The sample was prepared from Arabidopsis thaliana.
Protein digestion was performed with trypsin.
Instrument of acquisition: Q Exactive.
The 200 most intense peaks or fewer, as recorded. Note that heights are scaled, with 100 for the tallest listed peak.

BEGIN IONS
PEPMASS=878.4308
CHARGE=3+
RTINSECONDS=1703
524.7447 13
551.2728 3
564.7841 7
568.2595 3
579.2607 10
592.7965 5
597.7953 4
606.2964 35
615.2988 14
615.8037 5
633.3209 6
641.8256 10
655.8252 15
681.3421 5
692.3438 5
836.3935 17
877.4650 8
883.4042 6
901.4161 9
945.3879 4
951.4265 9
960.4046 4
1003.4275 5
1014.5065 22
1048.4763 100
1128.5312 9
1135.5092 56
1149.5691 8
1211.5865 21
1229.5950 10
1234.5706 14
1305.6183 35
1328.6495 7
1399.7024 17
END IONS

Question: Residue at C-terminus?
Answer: It is lysine (K).

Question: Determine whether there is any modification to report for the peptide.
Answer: Yes. The peptide carries the following: carbamidomethylation on C22.

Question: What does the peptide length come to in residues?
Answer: The peptide has 27 residues.

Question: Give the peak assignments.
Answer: 579.2607 is y6, 692.3438 is y7 +L, 836.3935 is y9 +GS, 951.4265 is y10 +D, 1048.4763 is y11 +P, 524.7447 is y11++, 1135.5092 is y12 +S, 568.2595 is y12++, 1234.5706 is y13 +V, 1305.6183 is y14 +A, 681.3421 is b7, 901.4161 is b9 +GY, 1014.5065 is b10 +L, 1128.5312 is b11 +N, 564.7841 is b11++, 1229.5950 is b12 +T, 615.2988 is b12++, 1328.6495 is b13 +V, 1399.7024 is b14 +A, 883.4042 is b9-H2O, 1211.5865 is b12-H2O, 606.2964 is b12-H2O++, 655.8252 is b13-H2O++, 615.8037 is b12++ iso1

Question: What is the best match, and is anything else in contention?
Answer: NTLAGHSGYLNTVAVSPDGSLC[+57.0215]ASGGK
Confidence: 99%

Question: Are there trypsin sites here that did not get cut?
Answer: No, none.

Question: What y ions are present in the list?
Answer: y6, y7, y9, y10, y11, y12, y13 and y14.

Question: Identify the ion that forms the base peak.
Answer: Peak m/z 1048.4763 -> y11: the last 11 residues (PDGSLCASGGK), charge 1+.

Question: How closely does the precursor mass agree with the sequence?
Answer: The m/z should be 878.4257 in theory, so the error is +5.9 ppm.